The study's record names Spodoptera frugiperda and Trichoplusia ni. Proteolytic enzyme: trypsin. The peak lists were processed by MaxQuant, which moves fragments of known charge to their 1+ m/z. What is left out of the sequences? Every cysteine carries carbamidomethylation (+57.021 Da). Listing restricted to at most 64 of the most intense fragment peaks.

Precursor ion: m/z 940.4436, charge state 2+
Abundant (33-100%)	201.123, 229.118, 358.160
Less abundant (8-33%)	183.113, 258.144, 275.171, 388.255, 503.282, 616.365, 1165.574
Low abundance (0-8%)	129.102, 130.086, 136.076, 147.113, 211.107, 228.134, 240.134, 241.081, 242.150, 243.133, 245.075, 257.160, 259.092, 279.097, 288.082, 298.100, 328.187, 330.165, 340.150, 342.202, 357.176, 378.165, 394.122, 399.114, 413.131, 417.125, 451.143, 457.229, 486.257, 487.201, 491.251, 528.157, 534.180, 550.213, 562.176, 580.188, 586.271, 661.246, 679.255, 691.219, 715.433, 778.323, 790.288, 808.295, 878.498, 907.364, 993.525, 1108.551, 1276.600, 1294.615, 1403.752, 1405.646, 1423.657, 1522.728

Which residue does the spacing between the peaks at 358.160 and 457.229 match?
The gap amounts to 99.069; the matching residue is valine (V) at residue mass 99.068.

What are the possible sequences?
DIEVEEGDDYVLDLQK
Estimated probability: 0.99
Lower-ranked matches: none

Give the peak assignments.
* 147.113 = y1+
* 275.171 = y2+
* 388.255 = y3+
* 503.282 = y4+
* 616.365 = y5+
* 715.433 = y6+
* 878.498 = y7+
* 993.525 = y8+
* 1108.551 = y9+
* 1165.574 = y10+
* 1294.615 = y11+
* 1423.657 = y12+
* 1522.728 = y13+
* 229.118 = b2+
* 358.160 = b3+
* 457.229 = b4+
* 586.271 = b5+
* 129.102 = y1-H2O+
* 130.086 = y1-NH3+
* 257.160 = y2-H2O+
* 258.144 = y2-NH3+
* 486.257 = y4-NH3+
* 1276.600 = y11-H2O+
* 1405.646 = y12-H2O+
* 211.107 = b2-H2O+
* 340.150 = b3-H2O+
* 201.123 = a2+
* 330.165 = a3+
* 241.081 = int(EE-H2O)
* 242.150 = int(LQ)
* 243.133 = int(IE)
* 259.092 = int(EE)
* 279.097 = int(DY)
* 288.082 = int(GDD)
* 328.187 = int(VLD)
* 342.202 = int(IEV)
* 357.176 = int(DLQ)
* 378.165 = int(DYV)
* 394.122 = int(DDY)
* 417.125 = int(EGDD)
* 451.143 = int(GDDY)
* 487.201 = int(EVEE)
* 491.251 = int(DYVL)
* 136.076 = imm Y

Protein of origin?
Nucleolar GTP-binding protein 1 (LOC118279740, A0A9R0E2Y3, Spodoptera frugiperda), residues 416 to 431; number of other genes with the same peptide: 1.

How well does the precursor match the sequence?
Taking 940.4440 as the calculated m/z, the error equals -0.4 ppm.